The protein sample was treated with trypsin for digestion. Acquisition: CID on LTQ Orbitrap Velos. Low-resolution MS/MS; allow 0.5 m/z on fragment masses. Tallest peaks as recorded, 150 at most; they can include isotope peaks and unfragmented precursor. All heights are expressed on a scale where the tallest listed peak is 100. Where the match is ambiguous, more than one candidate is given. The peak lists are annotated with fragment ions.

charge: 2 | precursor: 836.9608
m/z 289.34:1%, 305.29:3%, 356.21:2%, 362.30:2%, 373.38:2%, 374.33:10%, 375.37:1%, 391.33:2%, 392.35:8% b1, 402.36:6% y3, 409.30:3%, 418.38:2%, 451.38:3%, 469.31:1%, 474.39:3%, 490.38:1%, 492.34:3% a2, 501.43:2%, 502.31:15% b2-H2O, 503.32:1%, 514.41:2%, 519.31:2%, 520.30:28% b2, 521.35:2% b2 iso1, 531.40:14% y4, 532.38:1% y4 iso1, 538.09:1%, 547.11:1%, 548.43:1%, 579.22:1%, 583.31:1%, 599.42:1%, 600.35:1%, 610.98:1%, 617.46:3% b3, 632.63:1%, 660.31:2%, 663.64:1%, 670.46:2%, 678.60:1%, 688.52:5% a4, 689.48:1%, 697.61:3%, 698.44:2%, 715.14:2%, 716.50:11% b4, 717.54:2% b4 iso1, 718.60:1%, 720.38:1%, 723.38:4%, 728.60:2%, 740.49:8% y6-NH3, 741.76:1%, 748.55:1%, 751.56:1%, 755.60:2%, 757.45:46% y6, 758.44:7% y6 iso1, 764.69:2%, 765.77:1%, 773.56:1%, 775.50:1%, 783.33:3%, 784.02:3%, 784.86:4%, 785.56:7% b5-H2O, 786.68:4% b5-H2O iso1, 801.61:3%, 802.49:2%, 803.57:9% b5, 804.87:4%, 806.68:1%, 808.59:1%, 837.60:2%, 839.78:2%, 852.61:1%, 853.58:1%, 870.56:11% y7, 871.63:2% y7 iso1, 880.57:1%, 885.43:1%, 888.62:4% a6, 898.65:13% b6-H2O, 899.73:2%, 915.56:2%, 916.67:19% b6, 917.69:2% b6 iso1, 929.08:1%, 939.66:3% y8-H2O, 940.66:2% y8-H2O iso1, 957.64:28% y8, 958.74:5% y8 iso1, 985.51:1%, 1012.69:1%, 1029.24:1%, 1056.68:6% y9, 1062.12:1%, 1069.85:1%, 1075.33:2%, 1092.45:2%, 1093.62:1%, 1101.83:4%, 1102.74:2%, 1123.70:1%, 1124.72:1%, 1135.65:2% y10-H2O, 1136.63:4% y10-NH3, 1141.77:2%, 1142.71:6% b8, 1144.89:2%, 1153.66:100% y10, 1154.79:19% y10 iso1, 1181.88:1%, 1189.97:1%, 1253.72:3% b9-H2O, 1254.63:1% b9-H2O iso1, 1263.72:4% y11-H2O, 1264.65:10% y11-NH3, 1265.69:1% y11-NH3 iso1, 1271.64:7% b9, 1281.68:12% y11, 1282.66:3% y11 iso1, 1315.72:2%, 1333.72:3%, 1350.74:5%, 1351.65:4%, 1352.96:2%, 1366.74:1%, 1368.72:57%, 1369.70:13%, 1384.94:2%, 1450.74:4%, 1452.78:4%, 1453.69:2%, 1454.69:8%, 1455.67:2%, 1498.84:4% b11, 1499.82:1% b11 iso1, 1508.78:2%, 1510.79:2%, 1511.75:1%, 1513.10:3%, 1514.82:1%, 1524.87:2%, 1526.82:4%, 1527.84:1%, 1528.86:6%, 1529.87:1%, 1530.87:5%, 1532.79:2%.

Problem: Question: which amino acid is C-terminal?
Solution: R = arginine.

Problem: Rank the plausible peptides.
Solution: [iTRAQ8plex]-SQPVSLPEELNR
Confidence: 0.99

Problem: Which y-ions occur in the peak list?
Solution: y3, y4, y6, y7, y8, y9, y10 and y11.

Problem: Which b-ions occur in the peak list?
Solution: b1, b2, b3, b4, b5, b6, b8, b9 and b11.